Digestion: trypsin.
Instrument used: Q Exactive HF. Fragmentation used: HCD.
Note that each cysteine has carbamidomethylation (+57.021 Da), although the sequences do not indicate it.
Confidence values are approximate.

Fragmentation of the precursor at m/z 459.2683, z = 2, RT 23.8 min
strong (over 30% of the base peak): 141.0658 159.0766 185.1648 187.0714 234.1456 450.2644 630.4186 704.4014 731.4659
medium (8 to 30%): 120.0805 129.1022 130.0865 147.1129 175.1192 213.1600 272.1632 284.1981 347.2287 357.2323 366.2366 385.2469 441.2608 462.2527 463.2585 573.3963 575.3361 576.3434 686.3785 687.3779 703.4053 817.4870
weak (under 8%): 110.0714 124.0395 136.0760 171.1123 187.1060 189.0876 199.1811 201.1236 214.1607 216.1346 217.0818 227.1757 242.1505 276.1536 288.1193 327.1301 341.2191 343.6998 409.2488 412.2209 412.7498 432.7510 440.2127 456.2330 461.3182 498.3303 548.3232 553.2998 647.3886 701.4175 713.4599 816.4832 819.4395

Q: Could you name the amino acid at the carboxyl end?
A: Lysine, written K.

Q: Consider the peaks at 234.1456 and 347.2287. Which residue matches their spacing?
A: Between the peaks lies a gap of 113.0831, matching leucine or isoleucine (L/I), for which the residue mass is 113.0841.

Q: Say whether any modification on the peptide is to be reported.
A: No reportable modification.

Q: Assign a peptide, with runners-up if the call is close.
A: {"GETGLLLSK": 0.99}

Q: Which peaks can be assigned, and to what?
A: 129.1022 = y1-H2O, 130.0865 = y1-NH3, 147.1129 = y1, 159.0766 = a2, 171.1123 = internal GL, 187.0714 = b2, 199.1811 = internal LL-CO, 201.1236 = internal LS, 216.1346 = y2-H2O, 227.1757 = internal LL, 234.1456 = y2, 284.1981 = internal GLL, 288.1193 = b3, 327.1301 = b4-H2O, 347.2287 = y3, 357.2323 = y7-H2O^2, 366.2366 = y7^2, 385.2469 = internal TGLL, 440.2127 = b5-H2O, 450.2644 = parent-H2O^2, 553.2998 = b6-H2O, 573.3963 = y5, 630.4186 = y6, 713.4599 = y7-H2O, 731.4659 = y7

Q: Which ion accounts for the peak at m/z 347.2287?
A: The identity of the m/z 347.2287 peak is y3: the last 3 residues (LSK), charge 1+.

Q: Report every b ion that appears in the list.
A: b2 and b3.

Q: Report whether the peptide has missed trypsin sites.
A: Zero missed sites.

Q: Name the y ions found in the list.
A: y1, y2, y3, y5, y6 and y7.